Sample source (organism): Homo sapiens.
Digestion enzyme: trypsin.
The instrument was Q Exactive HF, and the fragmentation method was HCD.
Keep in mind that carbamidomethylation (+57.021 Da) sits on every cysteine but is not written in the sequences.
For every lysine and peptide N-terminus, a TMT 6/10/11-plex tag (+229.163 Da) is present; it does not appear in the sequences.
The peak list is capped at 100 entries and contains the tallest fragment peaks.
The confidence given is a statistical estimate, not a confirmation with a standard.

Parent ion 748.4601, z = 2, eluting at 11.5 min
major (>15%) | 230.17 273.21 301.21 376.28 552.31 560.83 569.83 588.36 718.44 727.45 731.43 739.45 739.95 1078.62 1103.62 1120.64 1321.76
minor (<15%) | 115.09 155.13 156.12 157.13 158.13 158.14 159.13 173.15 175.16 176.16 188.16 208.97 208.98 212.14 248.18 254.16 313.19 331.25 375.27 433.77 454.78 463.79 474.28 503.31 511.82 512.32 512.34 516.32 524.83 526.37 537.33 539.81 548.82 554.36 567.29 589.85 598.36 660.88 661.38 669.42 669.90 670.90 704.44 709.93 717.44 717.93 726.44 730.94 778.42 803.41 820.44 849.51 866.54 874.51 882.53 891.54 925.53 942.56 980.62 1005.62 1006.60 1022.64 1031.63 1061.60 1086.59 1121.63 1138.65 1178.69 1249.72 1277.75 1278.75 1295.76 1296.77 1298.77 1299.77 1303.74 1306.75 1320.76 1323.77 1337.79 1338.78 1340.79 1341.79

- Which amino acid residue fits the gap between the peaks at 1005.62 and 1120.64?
  A difference of 115.02 is observed; it matches aspartate (D), residue mass 115.03.

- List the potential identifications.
  APRPTRPDK
Conf.: very likely, 85%

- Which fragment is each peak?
  m/z 230.17: cleaved tag
m/z 254.16: int(PR)
m/z 273.21: a1
m/z 301.21: b1
m/z 376.28: y1
m/z 454.78: b6++
m/z 474.28: y2-NH3
m/z 503.31: b7++
m/z 526.37: a3
m/z 537.33: b3-NH3
m/z 552.31: b8-NH3++
m/z 554.36: b3
m/z 560.83: b8++
m/z 567.29: int(PTRPD)
m/z 588.36: y3
m/z 589.85: y8-NH3++
m/z 598.36: y8++
m/z 726.44: y4-H2O
m/z 739.45: prec-H2O++
m/z 739.95: prec-NH3++
m/z 891.54: b6-NH3
m/z 925.53: y6-NH3
m/z 942.56: y6
m/z 1005.62: b7
m/z 1103.62: b8-NH3
m/z 1120.64: b8
m/z 1178.69: y8-NH3

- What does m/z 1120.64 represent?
  m/z 1120.64, ion b8, the first 8 residues (APRPTRPD), charge 1+.

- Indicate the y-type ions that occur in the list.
  y1, y3, y6 and y8.

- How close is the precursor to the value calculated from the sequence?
  Against the calculated m/z of 748.4591, the error is +1.3 ppm.